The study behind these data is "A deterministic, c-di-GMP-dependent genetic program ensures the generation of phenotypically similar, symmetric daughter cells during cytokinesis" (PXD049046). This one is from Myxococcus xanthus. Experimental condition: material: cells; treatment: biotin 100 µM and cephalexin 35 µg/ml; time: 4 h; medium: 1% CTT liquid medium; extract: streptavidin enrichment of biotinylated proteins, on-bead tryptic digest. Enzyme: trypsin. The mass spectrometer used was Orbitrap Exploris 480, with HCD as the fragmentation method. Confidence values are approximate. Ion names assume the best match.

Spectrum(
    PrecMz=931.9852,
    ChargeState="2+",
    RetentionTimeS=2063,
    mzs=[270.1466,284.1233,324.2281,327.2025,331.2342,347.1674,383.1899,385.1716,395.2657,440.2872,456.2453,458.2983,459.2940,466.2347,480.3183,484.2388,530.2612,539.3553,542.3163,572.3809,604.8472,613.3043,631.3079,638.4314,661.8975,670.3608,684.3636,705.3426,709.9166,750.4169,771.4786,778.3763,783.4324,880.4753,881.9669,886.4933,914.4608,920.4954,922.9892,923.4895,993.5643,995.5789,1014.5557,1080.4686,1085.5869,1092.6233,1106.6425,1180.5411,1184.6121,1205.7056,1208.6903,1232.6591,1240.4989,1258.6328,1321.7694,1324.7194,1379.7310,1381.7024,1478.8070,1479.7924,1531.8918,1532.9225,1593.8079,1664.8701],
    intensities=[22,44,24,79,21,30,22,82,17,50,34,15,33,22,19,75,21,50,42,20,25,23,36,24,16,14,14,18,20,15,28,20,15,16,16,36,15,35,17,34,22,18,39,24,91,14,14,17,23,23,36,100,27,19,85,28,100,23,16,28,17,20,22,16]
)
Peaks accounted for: 270.1466 b3; 284.1233 int. PAD; 331.2342 y3; 383.1899 int. PADV; 385.1716 b4; 456.2453 a5; 459.2940 y5; 466.2347 b5-H2O; 484.2388 b5; 530.2612 int. PADVF; 572.3809 y6; 613.3043 b6-H2O; 631.3079 b6; 771.4786 y9; 778.3763 b7; 886.4933 y10; 922.9892 precursor-H2O^2+; 923.4895 precursor-NH3^2+; 1014.5557 y11; 1085.5869 y12; 1232.6591 y13; 1379.7310 y14; 1478.8070 y15; 1593.8079 y16; 1664.8701 y17
ID: TPADVFFAQDAGALGALAK [0.99]
Theoretical neutral mass: 1861.9574 Da
Precursor error: -0.8 ppm
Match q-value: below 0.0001
Observed mass: 1861.956 Da
Residues the ladder does not order: T1-P2, A11-A13, G15-A16, L17-K19